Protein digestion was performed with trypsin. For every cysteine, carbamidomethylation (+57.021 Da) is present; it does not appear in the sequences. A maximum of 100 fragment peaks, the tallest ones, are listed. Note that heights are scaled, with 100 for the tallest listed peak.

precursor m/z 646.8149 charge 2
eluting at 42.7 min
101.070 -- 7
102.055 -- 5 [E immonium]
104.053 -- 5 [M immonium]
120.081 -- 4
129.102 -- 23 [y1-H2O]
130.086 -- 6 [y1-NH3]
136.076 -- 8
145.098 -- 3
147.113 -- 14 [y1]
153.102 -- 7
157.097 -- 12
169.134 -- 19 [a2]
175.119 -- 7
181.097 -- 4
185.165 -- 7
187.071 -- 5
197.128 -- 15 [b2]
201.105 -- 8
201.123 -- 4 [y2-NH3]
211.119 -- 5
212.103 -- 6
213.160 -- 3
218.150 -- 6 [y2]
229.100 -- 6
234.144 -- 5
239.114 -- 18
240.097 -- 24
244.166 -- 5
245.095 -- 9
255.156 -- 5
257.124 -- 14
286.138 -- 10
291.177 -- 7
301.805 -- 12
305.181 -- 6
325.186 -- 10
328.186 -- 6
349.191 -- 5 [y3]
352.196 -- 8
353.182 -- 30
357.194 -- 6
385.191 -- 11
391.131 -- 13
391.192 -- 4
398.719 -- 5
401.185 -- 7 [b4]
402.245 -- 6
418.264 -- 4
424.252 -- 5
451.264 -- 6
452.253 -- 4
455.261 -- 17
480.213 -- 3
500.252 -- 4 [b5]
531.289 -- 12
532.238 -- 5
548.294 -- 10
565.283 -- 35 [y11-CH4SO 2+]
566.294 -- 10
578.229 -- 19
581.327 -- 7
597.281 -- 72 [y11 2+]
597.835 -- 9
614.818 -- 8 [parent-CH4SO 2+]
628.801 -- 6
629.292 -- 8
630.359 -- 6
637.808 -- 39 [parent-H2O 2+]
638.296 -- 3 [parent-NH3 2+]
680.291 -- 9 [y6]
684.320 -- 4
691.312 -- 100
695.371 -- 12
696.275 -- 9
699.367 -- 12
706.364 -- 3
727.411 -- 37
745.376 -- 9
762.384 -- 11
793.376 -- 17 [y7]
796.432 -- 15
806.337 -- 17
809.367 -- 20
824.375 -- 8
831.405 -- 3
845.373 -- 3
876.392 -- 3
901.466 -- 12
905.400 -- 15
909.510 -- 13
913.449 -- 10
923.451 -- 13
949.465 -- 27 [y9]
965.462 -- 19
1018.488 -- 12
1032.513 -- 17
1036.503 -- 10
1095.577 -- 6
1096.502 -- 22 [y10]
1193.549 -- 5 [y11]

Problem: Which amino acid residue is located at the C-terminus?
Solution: Lysine (K).

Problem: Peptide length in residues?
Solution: 12 residues in total.

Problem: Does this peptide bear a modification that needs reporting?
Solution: Yes. Mods: oxidation on M3.

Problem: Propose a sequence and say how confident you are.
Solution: VPM(ox)GVLSEDMAK [99%]

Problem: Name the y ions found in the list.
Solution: y1, y2, y3, y6, y7, y9, y10 and y11.